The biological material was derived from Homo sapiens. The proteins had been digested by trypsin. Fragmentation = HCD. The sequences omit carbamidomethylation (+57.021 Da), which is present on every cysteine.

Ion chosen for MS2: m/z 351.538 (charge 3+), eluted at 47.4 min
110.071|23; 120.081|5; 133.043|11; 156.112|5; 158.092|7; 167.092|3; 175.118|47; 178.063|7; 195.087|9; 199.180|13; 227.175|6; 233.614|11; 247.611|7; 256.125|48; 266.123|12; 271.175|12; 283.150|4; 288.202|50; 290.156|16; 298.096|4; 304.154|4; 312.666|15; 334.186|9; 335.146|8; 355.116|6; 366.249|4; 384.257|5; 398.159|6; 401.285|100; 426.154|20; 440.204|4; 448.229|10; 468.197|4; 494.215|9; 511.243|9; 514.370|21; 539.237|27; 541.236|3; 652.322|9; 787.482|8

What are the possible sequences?
AGHCLLLLR
How sure: 0.99

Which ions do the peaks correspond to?
imm. H 110.071
imm. C(cam) 133.043
y1-NH3+ 158.092
int(GH-CO) 167.092
y1+ 175.118
int(GH) 195.087
int(LL-CO) 199.180
int(LL) 227.175
b3+ 266.123
y2-NH3+ 271.175
y2+ 288.202
int(HC) 298.096
int(GHC) 355.116
y3-NH3+ 384.257
a4+ 398.159
y3+ 401.285
b4+ 426.154
int(GHCL) 468.197
a5+ 511.243
y4+ 514.370
b5+ 539.237
b6+ 652.322
y6+ 787.482